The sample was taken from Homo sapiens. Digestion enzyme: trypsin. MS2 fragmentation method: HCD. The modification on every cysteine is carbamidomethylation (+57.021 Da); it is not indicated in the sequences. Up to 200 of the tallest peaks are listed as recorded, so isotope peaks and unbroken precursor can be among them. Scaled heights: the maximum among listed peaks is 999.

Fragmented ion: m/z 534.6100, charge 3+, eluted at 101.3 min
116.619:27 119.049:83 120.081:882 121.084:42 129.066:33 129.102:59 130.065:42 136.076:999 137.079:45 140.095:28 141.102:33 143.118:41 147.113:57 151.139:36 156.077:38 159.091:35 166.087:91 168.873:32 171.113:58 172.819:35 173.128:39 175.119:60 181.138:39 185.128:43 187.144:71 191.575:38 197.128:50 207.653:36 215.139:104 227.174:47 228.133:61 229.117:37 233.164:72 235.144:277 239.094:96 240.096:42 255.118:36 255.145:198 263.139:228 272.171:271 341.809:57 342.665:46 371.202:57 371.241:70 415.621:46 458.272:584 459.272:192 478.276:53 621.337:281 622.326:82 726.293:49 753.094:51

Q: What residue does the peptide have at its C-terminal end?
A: Arginine [R].

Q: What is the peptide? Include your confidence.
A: YVITIEDFYSVPR
Estimated confidence: very high

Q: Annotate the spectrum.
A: y(1) = 175.119, y(2) = 272.171, y(3) = 371.241, y(4) = 458.272, y(5) = 621.337, b(2) = 263.139, y(2)-NH3 = 255.145, a(2) = 235.144, internal-IT-CO = 187.144, internal-VP = 197.128, internal-IT = 215.139, imm. F = 120.081, imm. Y = 136.076, imm. F iso1 = 121.084, imm. Y iso1 = 137.079, y(4) iso1 = 459.272

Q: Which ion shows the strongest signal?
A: The ion observed at m/z 136.076 is imm. Y. It represents the immonium ion of tyrosine.